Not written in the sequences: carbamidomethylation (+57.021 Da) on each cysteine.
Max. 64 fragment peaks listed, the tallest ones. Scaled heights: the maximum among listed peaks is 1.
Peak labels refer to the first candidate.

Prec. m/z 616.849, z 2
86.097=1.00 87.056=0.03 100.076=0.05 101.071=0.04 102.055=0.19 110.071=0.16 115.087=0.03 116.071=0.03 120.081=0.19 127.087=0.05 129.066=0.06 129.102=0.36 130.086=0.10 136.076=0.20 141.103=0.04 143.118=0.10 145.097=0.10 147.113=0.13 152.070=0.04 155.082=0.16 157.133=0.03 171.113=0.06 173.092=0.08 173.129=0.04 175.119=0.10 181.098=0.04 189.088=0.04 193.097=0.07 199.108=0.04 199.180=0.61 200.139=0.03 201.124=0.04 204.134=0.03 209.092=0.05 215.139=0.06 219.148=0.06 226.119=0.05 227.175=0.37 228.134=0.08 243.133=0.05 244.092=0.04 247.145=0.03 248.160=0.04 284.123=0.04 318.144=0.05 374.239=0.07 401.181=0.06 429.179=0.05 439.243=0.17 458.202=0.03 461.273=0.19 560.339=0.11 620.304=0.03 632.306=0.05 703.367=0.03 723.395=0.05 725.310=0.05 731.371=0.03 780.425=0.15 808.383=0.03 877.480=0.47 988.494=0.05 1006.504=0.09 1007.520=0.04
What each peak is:
mz,ion
147.113,y1
374.239,y4
461.273,y5
560.339,y6
723.395,y7
780.425,y8
877.480,y9
439.243,y9^2+
227.175,b2
129.102,y1-H2O
130.086,y1-NH3
199.180,a2
101.071,AG-CO internal
127.087,PG-CO internal
129.066,AG internal
155.082,PG internal
215.139,LE-CO internal
228.134,AGV internal
243.133,LE internal
284.123,EPG internal
318.144,PGY internal
86.097,imm. L/I
102.055,imm. E
136.076,imm. Y
Top hit: LLEPGYVSAGVK 0.99
PTMs: none
Elemental formula: C57H93N13O17
Calculated monoisotopic mass: 1231.6812 Da
Share of listed intensity explained: 68%
Bond coverage: 8 of 11
Protein's organism: Anaerostipes caccae

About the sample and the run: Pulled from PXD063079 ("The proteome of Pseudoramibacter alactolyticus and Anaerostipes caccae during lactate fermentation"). The study's record names Anaerostipes caccae and Pseudoramibacter alactolyticus. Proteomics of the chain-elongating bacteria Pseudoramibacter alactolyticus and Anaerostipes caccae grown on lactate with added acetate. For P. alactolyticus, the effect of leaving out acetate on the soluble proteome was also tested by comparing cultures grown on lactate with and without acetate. The digest was prepared with trypsin. Instrument: Q Exactive, HCD.